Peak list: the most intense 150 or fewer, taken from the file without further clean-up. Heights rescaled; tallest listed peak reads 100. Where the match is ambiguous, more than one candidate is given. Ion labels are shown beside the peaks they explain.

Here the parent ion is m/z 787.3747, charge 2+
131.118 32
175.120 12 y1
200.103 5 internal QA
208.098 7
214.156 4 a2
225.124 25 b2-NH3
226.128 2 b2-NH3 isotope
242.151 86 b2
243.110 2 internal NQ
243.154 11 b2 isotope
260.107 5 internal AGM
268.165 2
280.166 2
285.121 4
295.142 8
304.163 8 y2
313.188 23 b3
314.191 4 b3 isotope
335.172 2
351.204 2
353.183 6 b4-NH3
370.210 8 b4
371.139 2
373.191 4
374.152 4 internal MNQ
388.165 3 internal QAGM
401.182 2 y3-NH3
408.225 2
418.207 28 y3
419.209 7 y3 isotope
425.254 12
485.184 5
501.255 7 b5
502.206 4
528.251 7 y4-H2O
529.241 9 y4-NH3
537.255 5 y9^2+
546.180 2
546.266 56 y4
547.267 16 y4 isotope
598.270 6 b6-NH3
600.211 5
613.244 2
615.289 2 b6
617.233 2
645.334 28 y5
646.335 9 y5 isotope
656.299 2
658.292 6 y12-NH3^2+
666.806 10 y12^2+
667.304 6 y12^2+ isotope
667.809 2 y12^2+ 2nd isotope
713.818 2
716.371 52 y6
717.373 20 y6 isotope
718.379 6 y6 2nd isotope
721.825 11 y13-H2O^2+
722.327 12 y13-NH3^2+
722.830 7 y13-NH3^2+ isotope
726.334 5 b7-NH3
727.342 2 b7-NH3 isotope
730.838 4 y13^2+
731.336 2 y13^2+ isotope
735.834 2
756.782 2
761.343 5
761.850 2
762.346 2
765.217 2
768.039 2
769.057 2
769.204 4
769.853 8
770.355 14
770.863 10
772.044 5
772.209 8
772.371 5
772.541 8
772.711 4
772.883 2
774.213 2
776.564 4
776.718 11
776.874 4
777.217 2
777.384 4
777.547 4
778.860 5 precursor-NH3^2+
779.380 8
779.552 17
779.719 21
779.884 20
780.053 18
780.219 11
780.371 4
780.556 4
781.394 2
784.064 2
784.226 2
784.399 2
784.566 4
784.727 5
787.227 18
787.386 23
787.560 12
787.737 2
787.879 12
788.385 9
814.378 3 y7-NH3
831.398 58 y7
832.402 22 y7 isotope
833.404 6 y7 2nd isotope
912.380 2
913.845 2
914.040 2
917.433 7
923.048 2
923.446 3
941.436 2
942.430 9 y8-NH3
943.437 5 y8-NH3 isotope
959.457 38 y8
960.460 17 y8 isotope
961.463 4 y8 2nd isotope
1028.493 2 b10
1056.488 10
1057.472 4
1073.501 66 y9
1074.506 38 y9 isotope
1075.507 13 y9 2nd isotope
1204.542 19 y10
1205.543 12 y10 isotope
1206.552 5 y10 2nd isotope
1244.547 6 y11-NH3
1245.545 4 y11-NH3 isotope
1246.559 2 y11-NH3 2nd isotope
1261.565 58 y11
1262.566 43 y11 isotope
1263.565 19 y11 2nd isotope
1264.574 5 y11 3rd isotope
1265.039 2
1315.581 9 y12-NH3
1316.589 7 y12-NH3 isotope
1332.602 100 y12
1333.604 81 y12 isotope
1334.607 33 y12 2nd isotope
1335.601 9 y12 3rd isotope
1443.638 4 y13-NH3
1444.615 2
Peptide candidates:
  LQAGMNQDAVQNER 0.99
Modifications: none
Formula: C62H104N22O24S
Monoisotopic mass: 1572.7315 Da
Precursor error: +2.2 ppm
Cleavages seen: 13 of 13
Measured neutral mass: 1572.735 Da

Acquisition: Material from Homo sapiens was analysed. Peptides were fragmented with HCD.